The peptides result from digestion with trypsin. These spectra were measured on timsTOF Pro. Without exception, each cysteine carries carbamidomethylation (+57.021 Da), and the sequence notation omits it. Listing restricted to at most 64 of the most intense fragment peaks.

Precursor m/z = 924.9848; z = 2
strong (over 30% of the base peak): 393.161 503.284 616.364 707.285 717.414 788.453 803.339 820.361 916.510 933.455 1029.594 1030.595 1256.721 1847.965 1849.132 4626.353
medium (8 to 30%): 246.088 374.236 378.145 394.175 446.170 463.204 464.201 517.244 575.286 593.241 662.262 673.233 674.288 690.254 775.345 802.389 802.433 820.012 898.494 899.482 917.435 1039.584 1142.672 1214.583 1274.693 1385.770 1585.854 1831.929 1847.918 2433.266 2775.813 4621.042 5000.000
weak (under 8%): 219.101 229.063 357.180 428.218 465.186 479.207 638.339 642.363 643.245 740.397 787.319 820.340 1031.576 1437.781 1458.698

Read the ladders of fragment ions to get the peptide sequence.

Precursor m/z = 924.9848, charge = 2+, neutral mass = 1847.955 Da.

y ions in order from the C-terminus, measured from water plus a proton (19.018):
y? 374.236: +355.218 = a stretch that the mass alone does not identify
y? 503.284: +129.048 = E
y? 616.364: +113.080 = L/I
y? 717.414: +101.050 = T
y? 788.453: +71.039 = A
y? 916.510: +128.057 = Q
y? 1029.594: +113.084 = L/I
y? 1142.672: +113.078 = L/I
y? 1256.721: +114.049 = N
y? 1385.770: +129.049 = E
MH+ exceeds the last y ion by 463.19, corresponding to a stretch that the mass alone does not identify

b ions in order from the N-terminus, measured from a proton (1.007):
b2 246.088: +245.081 = possibly M + N (order not shown)
b3 393.161: +147.073 = F
b4 464.201: +71.040 = A
b5 593.241: +129.040 = E
b6 707.285: +114.044 = N
b7 820.361: +113.076 = L/I
b8 933.455: +113.094 = L/I

From these steps alone: <245.081>FAENLLQATLE<355.218>. L stands for leucine or isoleucine, which have the same mass.

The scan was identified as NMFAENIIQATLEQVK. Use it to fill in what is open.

245.081 = NM (calculated 245.083)
355.218 = QVK (calculated 355.222)
Calculated mass 1847.945 Da; observed 1847.955 Da.

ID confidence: 99%
Ion assignments: 229.063 [b2-NH3]; 246.088 [b2]; 374.236 [y3]; 393.161 [b3]; 464.201 [b4]; 503.284 [y4]; 593.241 [b5]; 616.364 [y5]; 690.254 [b6-NH3]; 707.285 [b6]; 717.414 [y6]; 788.453 [y7]; 802.433 [y14²⁺]; 803.339 [b7-NH3]; 820.361 [b7]; 898.494 [y8-H2O]; 899.482 [y8-NH3]; 916.510 [y8]; 933.455 [b8]; 1029.594 [y9]; 1030.595 [y9 iso1]; 1142.672 [y10]; 1256.721 [y11]; 1385.770 [y12]; 1458.698 [b13-NH3]; 1585.854 [y14-H2O]